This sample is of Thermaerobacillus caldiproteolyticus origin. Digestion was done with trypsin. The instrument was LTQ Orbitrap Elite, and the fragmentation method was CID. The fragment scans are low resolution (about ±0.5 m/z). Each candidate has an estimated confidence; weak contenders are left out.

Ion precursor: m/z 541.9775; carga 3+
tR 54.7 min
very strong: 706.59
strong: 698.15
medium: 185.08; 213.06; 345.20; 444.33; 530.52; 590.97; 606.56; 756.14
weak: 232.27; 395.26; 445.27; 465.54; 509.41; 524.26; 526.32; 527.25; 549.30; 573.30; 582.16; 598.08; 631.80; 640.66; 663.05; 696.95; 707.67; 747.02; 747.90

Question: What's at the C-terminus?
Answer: Arginine (R)

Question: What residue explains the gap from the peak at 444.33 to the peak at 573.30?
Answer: Delta = 128.97; match: glutamate (E) (residue mass 129.04).

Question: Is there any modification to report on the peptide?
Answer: No modifications to list.

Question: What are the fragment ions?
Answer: 185.08 = a2 | 213.06 = b2 | 345.20 = y3 | 444.33 = y4 | 445.27 = y4 13C | 573.30 = y5 | 590.97 = b11^2 | 606.56 = y11^2 | 663.05 = y12^2 | 698.15 = y13-17^2 | 706.59 = y13^2 | 747.02 = y14-18^2 | 756.14 = y14^2

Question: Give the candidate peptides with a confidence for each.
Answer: IVSINPANKNEVIGR
Probability: 0.99